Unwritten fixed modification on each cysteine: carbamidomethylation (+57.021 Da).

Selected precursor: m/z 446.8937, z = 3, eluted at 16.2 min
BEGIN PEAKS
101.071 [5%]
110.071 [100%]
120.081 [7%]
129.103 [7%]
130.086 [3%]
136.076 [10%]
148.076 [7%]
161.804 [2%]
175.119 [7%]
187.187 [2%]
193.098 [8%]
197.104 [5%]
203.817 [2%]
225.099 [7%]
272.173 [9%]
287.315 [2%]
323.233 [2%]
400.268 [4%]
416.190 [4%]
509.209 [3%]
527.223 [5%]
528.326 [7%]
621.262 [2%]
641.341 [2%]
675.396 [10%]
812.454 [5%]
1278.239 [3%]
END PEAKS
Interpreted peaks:
mz,ion
175.119,y1
272.173,y2
400.268,y3
528.326,y4
675.396,y5
812.454,y6
225.099,b2
527.223,b5
509.209,b5-H2O
197.104,a2
101.071,imm(Q)
110.071,imm(H)
120.081,imm(F)
Peptide candidates:
1) HSSSQHFQKPR (confidence 99%)
Modifications: none; Monoisotopic mass: 1337.6589 Da; Precursor mass error: +0.3 ppm; Share of listed intensity explained: 75%; Protein: Unconventional myosin-Vb (MYO5B, Q9ULV0); Residues: 532-542; Measured neutral mass: 1337.659 Da

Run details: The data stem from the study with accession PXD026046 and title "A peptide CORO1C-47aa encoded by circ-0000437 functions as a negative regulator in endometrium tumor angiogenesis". The sample was taken from Homo sapiens. Experimental condition: strain: Ishikawa; material: cells; treatment: anti-HA immunoprecipitation. Digested with trypsin. For these measurements the instrument was LTQ Orbitrap Elite and fragmentation was done by HCD.